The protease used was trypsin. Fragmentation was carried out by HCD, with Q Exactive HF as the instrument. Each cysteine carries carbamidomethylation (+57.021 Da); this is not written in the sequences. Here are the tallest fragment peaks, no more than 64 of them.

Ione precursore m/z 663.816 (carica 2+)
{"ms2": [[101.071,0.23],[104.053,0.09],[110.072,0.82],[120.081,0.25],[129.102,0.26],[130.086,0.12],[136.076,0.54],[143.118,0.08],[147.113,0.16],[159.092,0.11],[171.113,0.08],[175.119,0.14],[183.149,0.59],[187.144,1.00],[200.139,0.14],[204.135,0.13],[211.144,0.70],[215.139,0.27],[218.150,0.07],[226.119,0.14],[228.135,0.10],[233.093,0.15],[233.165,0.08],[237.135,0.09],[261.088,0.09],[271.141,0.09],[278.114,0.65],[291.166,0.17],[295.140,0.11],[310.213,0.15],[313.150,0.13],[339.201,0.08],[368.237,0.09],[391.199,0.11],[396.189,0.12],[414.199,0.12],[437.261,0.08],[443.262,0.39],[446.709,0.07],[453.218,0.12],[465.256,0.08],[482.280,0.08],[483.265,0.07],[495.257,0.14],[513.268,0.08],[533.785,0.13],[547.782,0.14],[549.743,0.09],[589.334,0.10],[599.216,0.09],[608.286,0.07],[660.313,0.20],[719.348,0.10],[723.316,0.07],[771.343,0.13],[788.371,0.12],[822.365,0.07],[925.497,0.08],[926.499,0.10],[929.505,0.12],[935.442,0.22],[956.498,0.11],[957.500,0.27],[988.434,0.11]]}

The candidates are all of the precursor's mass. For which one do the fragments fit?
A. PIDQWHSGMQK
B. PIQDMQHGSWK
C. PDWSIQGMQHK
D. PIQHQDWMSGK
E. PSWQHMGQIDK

Option D: PIQHQDWMSGK.

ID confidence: 98%
Peak assignments: 101.07 -> immonium Q, 104.05 -> immonium M, 110.07 -> immonium H, 129.10 -> y1-H2O, 130.09 -> y1-NH3, 147.11 -> y1, 159.09 -> immonium W, 183.15 -> a2, 204.14 -> y2, 211.14 -> b2, 291.17 -> y3, 339.20 -> b3, 453.22 -> b7++, 549.74 -> y9-H2O++, 608.29 -> y5, 719.35 -> b6, 723.32 -> y6, 988.43 -> y8